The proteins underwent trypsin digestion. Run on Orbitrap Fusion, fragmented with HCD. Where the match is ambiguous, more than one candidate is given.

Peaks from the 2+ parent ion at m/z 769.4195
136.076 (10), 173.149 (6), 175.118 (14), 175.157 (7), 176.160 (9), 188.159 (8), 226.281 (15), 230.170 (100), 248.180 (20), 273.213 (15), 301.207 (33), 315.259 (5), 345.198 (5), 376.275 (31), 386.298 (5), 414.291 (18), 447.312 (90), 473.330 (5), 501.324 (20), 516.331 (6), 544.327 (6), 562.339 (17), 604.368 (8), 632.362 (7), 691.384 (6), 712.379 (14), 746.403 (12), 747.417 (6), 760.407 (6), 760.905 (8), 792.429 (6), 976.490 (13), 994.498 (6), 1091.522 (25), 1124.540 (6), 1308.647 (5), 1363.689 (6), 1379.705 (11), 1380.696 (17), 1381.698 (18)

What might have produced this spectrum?
(tmt)-ALSMNTEN(deam)AK(tmt)
Estimated confidence: 0.99
Close rivals: none close

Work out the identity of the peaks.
{"230.170": "whole tag", "447.312": "y2+", "301.207": "b1+", "376.275": "y1+", "1091.522": "b8+", "501.324": "b3+", "414.291": "b2+", "562.339": "y3+", "273.213": "a1+", "976.490": "b7+", "746.403": "b5+", "604.368": "a4+", "760.905": "precursor-NH3++", "632.362": "b4+", "760.407": "precursor-H2O++", "1124.540": "y8+", "792.429": "y5+", "691.384": "y4+", "544.327": "y3-H2O+", "386.298": "a2+", "473.330": "a3+"}

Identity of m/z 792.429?
You are looking at y5+ at m/z 792.429, which corresponds to the last 5 residues (TENAK), charge 1+.

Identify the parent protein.
Isoform 3 of Sodium bicarbonate cotransporter 3 (SLC4A7, Q9Y6M7-3), residues 994 to 1003; it is shared, with other genes numbering 3.